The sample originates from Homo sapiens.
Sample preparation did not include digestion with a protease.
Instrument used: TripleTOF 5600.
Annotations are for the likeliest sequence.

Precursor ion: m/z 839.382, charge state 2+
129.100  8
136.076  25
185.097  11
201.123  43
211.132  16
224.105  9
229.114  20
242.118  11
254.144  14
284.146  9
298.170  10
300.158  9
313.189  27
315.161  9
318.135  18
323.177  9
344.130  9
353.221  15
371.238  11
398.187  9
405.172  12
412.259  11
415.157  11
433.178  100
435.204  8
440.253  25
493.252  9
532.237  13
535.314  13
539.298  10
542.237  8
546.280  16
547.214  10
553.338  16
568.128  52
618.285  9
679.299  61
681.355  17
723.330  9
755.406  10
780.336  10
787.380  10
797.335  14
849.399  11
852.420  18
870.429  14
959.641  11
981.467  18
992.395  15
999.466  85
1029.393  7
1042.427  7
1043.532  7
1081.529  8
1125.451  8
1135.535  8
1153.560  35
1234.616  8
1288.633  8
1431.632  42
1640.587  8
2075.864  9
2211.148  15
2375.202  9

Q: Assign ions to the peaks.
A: 679.299 y6+, 1125.451 y10+, 185.097 b2+ +SP, 242.118 b3+ +G, 440.253 b5+ +VV, 553.338 b6+ +I, 755.406 b8+ +SD, 870.429 b9+ +D, 999.466 b10+ +E, 1153.560 b12+ +PG, 1431.632 b14+ +YD, 229.114 y2-H2O+, 224.105 b3-H2O+, 323.177 b4-H2O+, 535.314 b6-H2O+, 852.420 b9-H2O+, 981.467 b10-H2O+, 1135.535 b12-H2O+, 412.259 a5+, 353.221 PGVV internal, 433.178 PGYD internal, 136.076 immonium Y

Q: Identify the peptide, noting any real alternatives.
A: SPGVVISDDEPGYDLD
Match probability: 99%

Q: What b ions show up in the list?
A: b2, b3, b5, b6, b8, b9, b10, b12 and b14.

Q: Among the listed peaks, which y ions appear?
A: y6 and y10.

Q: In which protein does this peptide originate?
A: Hypoxanthine-guanine phosphoribosyltransferase (HPRT1, P00492), residues 5 to 20.